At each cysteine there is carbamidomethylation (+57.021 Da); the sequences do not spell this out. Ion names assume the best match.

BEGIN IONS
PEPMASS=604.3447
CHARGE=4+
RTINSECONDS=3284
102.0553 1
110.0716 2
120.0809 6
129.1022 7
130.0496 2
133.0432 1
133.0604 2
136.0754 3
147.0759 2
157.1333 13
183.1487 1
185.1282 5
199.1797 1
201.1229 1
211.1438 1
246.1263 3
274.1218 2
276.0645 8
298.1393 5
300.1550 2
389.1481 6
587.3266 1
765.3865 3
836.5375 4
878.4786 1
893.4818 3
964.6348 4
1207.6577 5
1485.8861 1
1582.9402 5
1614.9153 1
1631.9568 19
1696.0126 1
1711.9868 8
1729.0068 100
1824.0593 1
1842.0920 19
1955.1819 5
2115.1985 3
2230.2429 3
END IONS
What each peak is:
147.08,y1 +Q
836.54,y7
964.63,y8 +K
1631.96,y14
1729.01,y15 +P
1842.09,y16 +L
1955.18,y17 +I
2115.20,y18 +C
2230.24,y19 +D
185.13,b2 +AL
300.16,b3 +D
130.05,y1-NH3
1614.92,y14-NH3
1711.99,y15-NH3
1824.06,y16-H2O
765.39,b7-H2O
157.13,a2
183.15,int(LP-CO)
211.14,int(LP)
246.13,int(CI-CO)
274.12,int(CI)
276.06,int(DC)
389.15,int(LDC)
133.04,immonium C(cam)
Best candidate: ALDCILPPTRPTDKPLRLPLQ
Certainty: 0.90
Alternative assignments: n/a
Mods: only the fixed ones
Theoretical neutral mass: 2413.3515 Da
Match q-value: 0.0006
Observed mass: 2413.350 Da

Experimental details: The biological material was derived from Mus musculus. Experimental condition: extract: 80% acetonitrile supernatant, HLB solid phase extraction, reduced and alkylated peptides. A protease was not used on the sample before the peptides were measured. Acquisition was done on Q Exactive.